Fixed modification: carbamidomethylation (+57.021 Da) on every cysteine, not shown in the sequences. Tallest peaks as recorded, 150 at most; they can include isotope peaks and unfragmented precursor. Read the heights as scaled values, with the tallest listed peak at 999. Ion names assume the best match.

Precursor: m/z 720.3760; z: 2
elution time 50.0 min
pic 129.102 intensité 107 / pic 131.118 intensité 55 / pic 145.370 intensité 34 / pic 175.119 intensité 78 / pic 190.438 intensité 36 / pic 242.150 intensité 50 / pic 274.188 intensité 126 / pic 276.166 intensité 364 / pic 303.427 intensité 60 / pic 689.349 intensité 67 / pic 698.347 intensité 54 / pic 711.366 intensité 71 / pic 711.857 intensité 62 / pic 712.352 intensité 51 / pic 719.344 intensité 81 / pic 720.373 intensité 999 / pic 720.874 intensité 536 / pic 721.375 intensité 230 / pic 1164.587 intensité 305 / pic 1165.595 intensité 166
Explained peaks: y1 at 175.119; int(IQ) at 242.150; y2 at 276.166; precursor-18^2+ at 711.366; precursor-17^2+ at 711.857; precursor^2+ at 720.373; precursor^2+ 13C at 720.874; precursor^2+ 13C2 at 721.375; b11 at 1164.587; b11 13C at 1165.595
Proposed peptide: (pyro)-QQEVVIQGAVETR
Assignment confidence: tentative

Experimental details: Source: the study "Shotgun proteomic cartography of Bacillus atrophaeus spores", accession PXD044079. Species sampled: Bacillus atrophaeus ATCC 9372. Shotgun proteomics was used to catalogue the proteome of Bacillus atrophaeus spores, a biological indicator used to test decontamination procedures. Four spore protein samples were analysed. Conditions of this sample: strain: ATCC 9372; material: spores; extract: SDS-PAGE single band, trypsin digest. Proteolytic enzyme: trypsin. Mass spectrometer: Q Exactive HF.